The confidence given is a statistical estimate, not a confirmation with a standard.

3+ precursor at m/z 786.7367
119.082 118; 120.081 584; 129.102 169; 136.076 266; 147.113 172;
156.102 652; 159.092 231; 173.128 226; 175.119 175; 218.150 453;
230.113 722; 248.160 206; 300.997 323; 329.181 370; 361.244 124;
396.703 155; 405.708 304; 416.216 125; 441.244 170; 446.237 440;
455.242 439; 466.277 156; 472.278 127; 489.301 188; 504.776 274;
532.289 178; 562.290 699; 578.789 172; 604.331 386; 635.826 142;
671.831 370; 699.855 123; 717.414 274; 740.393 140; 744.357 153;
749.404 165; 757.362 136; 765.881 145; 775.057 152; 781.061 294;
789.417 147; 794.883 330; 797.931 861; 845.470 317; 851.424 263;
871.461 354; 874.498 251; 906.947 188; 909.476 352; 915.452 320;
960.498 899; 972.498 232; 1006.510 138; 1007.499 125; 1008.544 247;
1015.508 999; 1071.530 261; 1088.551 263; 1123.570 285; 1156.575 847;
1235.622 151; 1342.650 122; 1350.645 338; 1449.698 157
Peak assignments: 960.498 = y(8), 562.290 = b(9)^2, 120.081 = imm(F), 446.237 = b(7)-H2O^2, 455.242 = b(7)^2, 604.331 = y(5), 909.476 = b(7), 1350.645 = y(11), 845.470 = y(7), 405.708 = b(6)^2, 781.061 = precursor-NH3^3, 1123.570 = b(9), 504.776 = b(8)^2, 717.414 = y(6), 1088.551 = y(9), 1071.530 = y(9)-NH3, 1008.544 = b(8), 248.160 = y(2), 489.301 = y(4), 147.113 = y(1), 129.102 = y(1)-H2O, 466.277 = b(3), 396.703 = b(6)-H2O^2, 1235.622 = y(10), 635.826 = b(10)^2, 757.362 = b(12)^2, 472.278 = y(4)-NH3, 361.244 = y(3), 699.855 = b(11)^2
Putative peptide: KK(+72.02)HQESVVDFQDQIDQLTK (prob. 55%); else K(+72.02)KHQESVVDFQDQIDQLTK (prob. 35%)
The site of the modification is ambiguous.
Neutral mass: 2357.188 Da

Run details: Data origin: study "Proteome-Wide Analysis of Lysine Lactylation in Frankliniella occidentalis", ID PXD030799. Taxonomy: Frankliniella sp. BIOUG14947-G11. The sample: material: whole insect; extract: anti-lactyllysine immunoaffinity enrichment. Digestion: trypsin. Precursors were fragmented using HCD; instrument: Q Exactive HF.